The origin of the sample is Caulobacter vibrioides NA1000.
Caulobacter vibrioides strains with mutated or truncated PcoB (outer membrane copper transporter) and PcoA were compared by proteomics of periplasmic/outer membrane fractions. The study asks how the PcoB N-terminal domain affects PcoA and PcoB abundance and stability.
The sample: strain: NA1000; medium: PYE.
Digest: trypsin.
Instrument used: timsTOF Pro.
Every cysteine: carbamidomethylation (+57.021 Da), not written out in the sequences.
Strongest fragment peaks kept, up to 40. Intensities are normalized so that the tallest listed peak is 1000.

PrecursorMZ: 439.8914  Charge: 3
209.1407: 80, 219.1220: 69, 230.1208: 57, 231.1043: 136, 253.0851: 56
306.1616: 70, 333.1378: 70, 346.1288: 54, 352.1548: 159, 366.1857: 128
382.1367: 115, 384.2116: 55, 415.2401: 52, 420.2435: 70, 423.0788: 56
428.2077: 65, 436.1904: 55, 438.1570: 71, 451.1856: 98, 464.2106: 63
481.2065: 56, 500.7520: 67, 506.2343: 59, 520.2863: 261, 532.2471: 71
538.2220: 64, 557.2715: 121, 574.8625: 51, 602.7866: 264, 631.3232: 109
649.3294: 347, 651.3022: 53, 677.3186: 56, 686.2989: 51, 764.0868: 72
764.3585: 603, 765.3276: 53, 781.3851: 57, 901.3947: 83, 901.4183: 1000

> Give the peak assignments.
m/z 306.16: y_2
m/z 520.29: y_4
m/z 649.33: y_5
m/z 764.36: y_6
m/z 901.42: y_7
m/z 500.75: y_8++
m/z 602.79: y_10++
m/z 631.32: y_5-H2O
m/z 382.14: internal HDE
m/z 481.21: internal VHDE

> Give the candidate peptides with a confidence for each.
LGFVHDETIMR
Chance of being right: 0.99

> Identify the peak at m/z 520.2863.
Peak m/z 520.2863 -> y_4: the last 4 residues (TIMR), charge 1+.